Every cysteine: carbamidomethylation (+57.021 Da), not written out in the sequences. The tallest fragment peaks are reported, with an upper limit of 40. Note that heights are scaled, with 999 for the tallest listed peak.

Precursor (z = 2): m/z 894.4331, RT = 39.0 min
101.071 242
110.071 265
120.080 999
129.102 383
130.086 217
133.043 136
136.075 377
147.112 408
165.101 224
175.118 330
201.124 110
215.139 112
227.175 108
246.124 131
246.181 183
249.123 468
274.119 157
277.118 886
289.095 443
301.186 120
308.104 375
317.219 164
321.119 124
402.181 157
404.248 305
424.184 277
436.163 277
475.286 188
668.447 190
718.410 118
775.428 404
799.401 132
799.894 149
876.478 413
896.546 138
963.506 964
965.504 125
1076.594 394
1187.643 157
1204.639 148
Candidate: FEFCQLSTGGSVASAVK (prob. 99%)
Mods: only the fixed ones | Molecular formula: C78H122N20O26S | Calculated mass: 1786.8560 Da | Explained intensity: 75% | Organism: Homo sapiens | Measured neutral mass: 1786.852 Da
What each peak is:
m/z 147.112: y1 +K
m/z 246.181: y2 +V
m/z 317.219: y3 +A
m/z 404.248: y4 +S
m/z 475.286: y5 +A
m/z 718.410: y8 +GSV
m/z 775.428: y9 +G
m/z 876.478: y10 +T
m/z 963.506: y11 +S
m/z 1076.594: y12 +L
m/z 1204.639: y13 +Q
m/z 277.118: b2 +FE
m/z 424.184: b3 +F
m/z 129.102: y1-H2O
m/z 130.086: y1-NH3
m/z 249.123: a2
m/z 201.124: internal LS
m/z 289.095: internal CQ
m/z 308.104: internal FC
m/z 402.181: internal CQL
m/z 436.163: internal FCQ
m/z 101.071: imm(Q)
m/z 120.080: imm(F)
m/z 133.043: imm(C(cam))

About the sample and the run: Biological source: Homo sapiens. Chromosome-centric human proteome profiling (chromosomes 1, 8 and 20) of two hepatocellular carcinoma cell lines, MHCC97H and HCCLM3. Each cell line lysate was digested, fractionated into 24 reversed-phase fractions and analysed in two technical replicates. Conditions of this sample: run type: fraction series; strain: MHCC97H; material: cells; health: hepatocellular carcinoma; method: Q Exactive, data-dependent LC-MS/MS. The fragmentation method was HCD.